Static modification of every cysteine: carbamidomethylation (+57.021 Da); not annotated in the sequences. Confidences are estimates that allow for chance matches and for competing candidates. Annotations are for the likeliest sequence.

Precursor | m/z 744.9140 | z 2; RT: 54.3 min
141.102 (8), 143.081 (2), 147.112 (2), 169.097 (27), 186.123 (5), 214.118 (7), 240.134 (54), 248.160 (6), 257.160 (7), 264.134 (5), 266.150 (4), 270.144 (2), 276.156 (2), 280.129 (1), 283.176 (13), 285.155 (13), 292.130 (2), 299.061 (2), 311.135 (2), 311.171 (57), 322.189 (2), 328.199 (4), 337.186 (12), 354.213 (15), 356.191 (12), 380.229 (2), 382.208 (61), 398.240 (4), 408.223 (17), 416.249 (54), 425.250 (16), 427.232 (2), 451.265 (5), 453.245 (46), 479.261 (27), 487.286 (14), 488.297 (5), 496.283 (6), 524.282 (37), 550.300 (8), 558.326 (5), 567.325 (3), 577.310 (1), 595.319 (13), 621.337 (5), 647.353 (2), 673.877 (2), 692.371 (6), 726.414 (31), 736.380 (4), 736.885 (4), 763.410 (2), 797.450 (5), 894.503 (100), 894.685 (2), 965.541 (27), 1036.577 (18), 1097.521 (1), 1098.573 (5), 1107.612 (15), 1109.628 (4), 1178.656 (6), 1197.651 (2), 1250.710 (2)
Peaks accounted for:
| m/z | ion |
|---|---|
| 147.112 | y1+ +K |
| 248.160 | y2+ +T |
| 416.249 | y4+ +PA |
| 487.286 | y5+ +A |
| 558.326 | y6+ +A |
| 726.414 | y8+ +PA |
| 797.450 | y9+ +A |
| 894.503 | y10+ +P |
| 965.541 | y11+ +A |
| 1036.577 | y12+ +A |
| 1107.612 | y13+ +A |
| 1178.656 | y14+ +A |
| 673.877 | y16++ +PA |
| 143.081 | b2+ +AA |
| 240.134 | b3+ +P |
| 311.171 | b4+ +A |
| 382.208 | b5+ +A |
| 453.245 | b6+ +A |
| 524.282 | b7+ +A |
| 595.319 | b8+ +A |
| 692.371 | b9+ +P |
| 763.410 | b10+ +A |
| 398.240 | y4-H2O+ |
| 577.310 | b8-H2O+ |
| 283.176 | a4+ |
| 354.213 | a5+ |
| 425.250 | a6+ |
| 496.283 | a7+ |
| 567.325 | a8+ |
| 141.102 | int. AP-CO |
| 169.097 | int. AP |
| 214.118 | int. AAA |
| 266.150 | int. PAP |
| 270.144 | int. PAT |
| 285.155 | int. AAAA |
| 337.186 | int. APAP |
| 408.223 | int. PAPAA |
| 479.261 | int. PAPAAA |
Sequence: AAPAAAAAPAPAAAPATK (prob. 0.99)
PTMs: none | Formula: C66H109N19O20 | Monoisotopic mass: 1487.8096 Da | Intensity explained: 89% | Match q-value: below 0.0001 | Protein: Dihydrolipoamide acetyltransferase component of pyruvate dehydrogenase complex (pdhC, Q6MPR6) | Species: Bdellovibrio bacteriovorus | Neutral mass: 1487.813 Da | Order not shown by the fragments: P11-A12, P15-A16

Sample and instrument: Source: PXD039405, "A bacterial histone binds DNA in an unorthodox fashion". Experimental condition: organism: Bdellovibrio bacteriovorus; material: cells; extract: whole cell extract; method: Q Exactive, HCD, 120 min gradient. Proteins were proteolysed with trypsin. Fragmentation was done with HCD.